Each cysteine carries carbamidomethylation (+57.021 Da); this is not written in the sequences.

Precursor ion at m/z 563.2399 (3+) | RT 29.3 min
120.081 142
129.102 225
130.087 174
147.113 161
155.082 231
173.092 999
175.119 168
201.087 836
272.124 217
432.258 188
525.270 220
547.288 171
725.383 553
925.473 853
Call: EASAAM[+15.9949]DYESAAHYR
Chance of being right: 60%
Other candidates: none
Precursor neutral mass: 1686.698 Da
Peaks accounted for: [(173.09, "a2"), (201.09, "b2"), (175.12, "y1")]

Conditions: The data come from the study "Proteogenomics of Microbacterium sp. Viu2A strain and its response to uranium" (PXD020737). The sample comes from Microbacterium sp. Experimental condition: strain: Viu2A. Enzyme: trypsin. The instrument was Q Exactive HF.